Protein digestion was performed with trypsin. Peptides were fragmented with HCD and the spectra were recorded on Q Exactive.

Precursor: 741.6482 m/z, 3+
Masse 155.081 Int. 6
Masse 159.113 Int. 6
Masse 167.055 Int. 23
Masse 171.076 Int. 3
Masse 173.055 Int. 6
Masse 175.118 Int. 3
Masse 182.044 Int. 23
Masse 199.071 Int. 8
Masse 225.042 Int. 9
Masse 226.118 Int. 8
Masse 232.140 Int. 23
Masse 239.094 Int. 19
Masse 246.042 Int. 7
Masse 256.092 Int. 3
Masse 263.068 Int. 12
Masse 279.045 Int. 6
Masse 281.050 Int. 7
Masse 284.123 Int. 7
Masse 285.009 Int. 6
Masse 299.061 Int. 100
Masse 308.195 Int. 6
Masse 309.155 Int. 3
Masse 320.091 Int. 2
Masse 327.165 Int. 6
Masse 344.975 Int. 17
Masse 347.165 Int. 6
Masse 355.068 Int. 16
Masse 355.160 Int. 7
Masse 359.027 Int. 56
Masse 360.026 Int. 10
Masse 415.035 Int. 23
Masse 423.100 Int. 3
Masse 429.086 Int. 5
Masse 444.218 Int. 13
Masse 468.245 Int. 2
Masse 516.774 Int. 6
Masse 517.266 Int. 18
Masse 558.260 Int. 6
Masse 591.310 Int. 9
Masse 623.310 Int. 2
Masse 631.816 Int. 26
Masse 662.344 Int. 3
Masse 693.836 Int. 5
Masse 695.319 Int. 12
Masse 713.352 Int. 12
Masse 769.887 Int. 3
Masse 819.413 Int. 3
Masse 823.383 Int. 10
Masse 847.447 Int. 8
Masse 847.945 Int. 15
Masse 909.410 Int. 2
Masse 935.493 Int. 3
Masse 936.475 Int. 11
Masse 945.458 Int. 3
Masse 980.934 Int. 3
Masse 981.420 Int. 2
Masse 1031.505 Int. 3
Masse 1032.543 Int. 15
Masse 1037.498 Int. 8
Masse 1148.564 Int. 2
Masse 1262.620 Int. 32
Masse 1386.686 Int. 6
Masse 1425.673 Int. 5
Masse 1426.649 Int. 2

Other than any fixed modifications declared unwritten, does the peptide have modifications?
Modified: yes (oxidation on M2, methylthio (MMTS) blocking on C5 and deamidation on N17).

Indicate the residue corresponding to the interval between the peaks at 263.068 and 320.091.
A gap of 57.023 fits glycine (G), residue mass 57.021.

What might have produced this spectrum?
1) DM(+15.99)GSC(+45.99)EIYPQTIQHNPN(+0.98)GR 0.99

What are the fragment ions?
y1 (175.118); b2-CH4SO (199.071); y2 (232.140); b3-CH4SO (256.092); b2 (263.068); PQT-H2O internal (309.155); b3 (320.091); PQT internal (327.165); y3 (347.165); GSC(+45.99)E internal (423.100); y4 (444.218); y5 (558.260); y11-NH3^2 (623.310); y11^2 (631.816); y6 (695.319); y12^2 (713.352); y13^2 (769.887); y7 (823.383); y8 (936.475); y17^2 (980.934); y9 (1037.498); y11 (1262.620); y12 (1425.673)

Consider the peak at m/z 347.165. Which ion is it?
The peak at m/z 347.165 is assigned to y3, which represents the last 3 residues (NGR), charge 1+.

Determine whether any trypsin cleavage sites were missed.
None.

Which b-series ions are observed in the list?
b2 and b3.

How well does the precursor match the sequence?
The deviation from the calculated m/z of 741.6470 is +1.7 ppm.